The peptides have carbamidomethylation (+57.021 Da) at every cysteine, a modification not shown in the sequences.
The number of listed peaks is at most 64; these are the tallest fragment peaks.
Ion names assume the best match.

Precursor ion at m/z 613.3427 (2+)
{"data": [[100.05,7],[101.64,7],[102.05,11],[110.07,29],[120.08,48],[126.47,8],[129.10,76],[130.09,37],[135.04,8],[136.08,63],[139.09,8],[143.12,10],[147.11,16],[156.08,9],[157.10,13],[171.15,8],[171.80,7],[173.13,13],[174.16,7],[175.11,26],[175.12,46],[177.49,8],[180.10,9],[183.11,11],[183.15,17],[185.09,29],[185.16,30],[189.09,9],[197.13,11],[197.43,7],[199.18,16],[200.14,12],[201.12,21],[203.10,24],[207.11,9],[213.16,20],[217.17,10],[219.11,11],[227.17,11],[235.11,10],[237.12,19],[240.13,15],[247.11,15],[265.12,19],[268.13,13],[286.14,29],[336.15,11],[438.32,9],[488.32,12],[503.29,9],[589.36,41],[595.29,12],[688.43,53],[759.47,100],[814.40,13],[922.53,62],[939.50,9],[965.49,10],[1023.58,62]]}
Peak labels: y1 +R 175.12; y4 +SIL 488.32; y5 +T 589.36; y6 +V 688.43; y7 +A 759.47; y8 +Y 922.53; y9 +T 1023.58; b2 +TT 203.10; y9-H2O²⁺ 503.29; b2-H2O 185.09; b3-H2O 286.14; a2 175.11; VT-CO internal 173.13; VT-H2O internal 183.11; TS internal 189.09; IL-CO internal 199.18; VT internal 201.12; YA-CO internal 207.11; IL internal 227.17; YA internal 235.11; TY-CO internal 237.12; TY-H2O internal 247.11; TY internal 265.12; TYA internal 336.15; Imm-Y 136.08
Matches:
1. TTTYAVTSILR 99%
Modifications: none
Chemical formula: C54H92N14O18
Calculated mass: 1224.6714 Da
Precursor error: -0.5 ppm
Intensity explained: 58%

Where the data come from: Organism: Homo sapiens. Conditions of this sample: material: ancient dental calculus. Enzyme: trypsin.